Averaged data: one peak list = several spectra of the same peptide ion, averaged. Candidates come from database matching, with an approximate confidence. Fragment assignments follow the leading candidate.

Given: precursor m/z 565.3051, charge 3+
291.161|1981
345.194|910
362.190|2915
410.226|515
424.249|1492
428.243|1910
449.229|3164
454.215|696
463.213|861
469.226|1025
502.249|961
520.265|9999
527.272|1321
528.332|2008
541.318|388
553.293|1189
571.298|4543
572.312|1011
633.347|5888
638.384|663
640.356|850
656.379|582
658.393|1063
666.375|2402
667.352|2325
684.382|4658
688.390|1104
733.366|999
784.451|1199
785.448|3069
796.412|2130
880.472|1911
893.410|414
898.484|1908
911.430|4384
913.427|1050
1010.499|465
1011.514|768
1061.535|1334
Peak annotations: 291.161 is y3; 424.249 is b4-18; 449.229 is y5; 463.213 is int(DYIA); 502.249 is y6-18; 520.265 is y6; 553.293 is b5-18; 571.298 is b5; 633.347 is y7; 656.379 is a6; 666.375 is b6-18; 667.352 is b6-17; 684.382 is b6; 796.412 is y8; 880.472 is b8-18; 898.484 is b8; 911.430 is y9; 1010.499 is y10; 1061.535 is b9
Possible identities:
1. QTLVELVDYIASASGK - 99%
Molecular formula: C75H124N18O26
Monoisotopic mass: 1692.8934 Da
Share of listed intensity explained: 69%
Bonds covered: 8 of 15
Order not shown by the fragments: Q1-E5, S12-A13, S14-K16

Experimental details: The biological source of the sample is Zea mays. The fragmentation method was CID.